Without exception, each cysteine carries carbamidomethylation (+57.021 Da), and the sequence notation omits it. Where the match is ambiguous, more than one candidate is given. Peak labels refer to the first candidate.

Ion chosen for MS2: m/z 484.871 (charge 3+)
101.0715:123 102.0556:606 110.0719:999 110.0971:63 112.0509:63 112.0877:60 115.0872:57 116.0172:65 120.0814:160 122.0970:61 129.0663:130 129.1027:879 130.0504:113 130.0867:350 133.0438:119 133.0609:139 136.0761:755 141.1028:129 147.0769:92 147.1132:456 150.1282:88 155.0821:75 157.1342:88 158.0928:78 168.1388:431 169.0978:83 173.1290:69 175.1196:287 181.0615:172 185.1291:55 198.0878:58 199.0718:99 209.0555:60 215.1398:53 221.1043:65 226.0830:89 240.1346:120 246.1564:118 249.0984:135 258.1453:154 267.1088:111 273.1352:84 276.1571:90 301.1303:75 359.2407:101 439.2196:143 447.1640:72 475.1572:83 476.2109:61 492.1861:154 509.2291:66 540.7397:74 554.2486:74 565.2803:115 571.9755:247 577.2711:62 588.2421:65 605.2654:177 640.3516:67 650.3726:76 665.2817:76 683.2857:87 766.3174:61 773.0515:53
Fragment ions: y1 at 147.1132; y2 at 276.1571; y3 at 439.2196; y4 at 554.2486; y5 at 683.2857; y8++ at 540.7397; y9++ at 605.2654; y1-H2O at 129.1027; y1-NH3 at 130.0867; y2-H2O at 258.1453; y5-H2O at 665.2817; b2-H2O at 226.0830; b4-H2O at 492.1861; a1 at 102.0556; int(EH-H2O) at 249.0984; int(EH) at 267.1088; imm(H) at 110.0719; imm(Y) at 136.0761
Hits:
* ENEHLM(ox)EDYEK - 99%
Mods: oxidation on M6
Formula: C60H89N15O25S
Calculated monoisotopic mass: 1451.5875 Da
Matched intensity: 54%
Backbone bonds with an ion: 7 of 10
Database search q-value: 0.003
From protein: Alpha-actinin-4 (ACTN4, O43707)
Species: Homo sapiens
Observed mass: 1451.591 Da
Cleavage: one end was not made by the enzyme
Residues the ladder does not order: E1-N2, H4-M6

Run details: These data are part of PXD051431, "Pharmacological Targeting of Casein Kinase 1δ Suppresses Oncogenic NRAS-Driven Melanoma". This one is from Homo sapiens. Experimental condition: strain: SK-MEL-103; material: cells; treatment: bait: FLAG-S-NRAS Q61R; extract: tandem affinity purification (anti-FLAG then S-protein). Digestion was done with trypsin. Which instrument and fragmentation? Q Exactive and HCD.